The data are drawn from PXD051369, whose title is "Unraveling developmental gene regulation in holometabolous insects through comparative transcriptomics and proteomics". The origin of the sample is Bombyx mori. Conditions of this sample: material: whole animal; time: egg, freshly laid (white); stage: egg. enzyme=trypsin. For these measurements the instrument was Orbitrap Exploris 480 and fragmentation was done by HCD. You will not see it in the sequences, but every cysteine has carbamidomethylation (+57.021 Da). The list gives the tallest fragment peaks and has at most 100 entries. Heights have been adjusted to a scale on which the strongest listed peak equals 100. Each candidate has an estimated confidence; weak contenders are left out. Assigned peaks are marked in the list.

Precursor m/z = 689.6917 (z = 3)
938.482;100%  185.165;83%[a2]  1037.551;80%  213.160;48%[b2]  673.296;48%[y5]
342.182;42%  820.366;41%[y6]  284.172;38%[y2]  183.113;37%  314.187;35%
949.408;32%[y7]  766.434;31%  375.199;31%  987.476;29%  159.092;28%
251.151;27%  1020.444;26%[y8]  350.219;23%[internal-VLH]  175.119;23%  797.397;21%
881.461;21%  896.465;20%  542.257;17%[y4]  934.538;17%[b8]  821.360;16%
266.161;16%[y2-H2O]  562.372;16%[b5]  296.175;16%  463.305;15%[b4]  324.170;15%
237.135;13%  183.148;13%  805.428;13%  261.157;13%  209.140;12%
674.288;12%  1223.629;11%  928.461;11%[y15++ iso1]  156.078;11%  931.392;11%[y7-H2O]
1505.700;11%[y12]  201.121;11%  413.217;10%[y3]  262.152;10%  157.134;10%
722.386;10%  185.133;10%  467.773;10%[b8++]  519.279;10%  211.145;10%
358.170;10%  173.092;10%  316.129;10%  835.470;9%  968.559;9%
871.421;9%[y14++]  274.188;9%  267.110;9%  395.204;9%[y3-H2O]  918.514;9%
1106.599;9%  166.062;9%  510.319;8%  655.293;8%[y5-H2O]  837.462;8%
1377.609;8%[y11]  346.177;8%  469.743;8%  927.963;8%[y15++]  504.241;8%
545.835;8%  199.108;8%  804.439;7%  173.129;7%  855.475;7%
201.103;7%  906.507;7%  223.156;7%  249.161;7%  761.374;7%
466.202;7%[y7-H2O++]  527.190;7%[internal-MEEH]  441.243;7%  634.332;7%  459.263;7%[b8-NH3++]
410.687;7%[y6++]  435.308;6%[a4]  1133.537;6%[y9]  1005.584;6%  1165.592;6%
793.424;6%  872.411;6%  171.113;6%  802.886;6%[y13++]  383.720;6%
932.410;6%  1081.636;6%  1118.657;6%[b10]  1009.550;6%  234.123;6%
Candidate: IVLHVKEDLAEFMEEHK (prob. 0.99)
Monoisotopic mass: 2066.0507 Da
Error: +1.3 ppm
Bond coverage: 13 of 16
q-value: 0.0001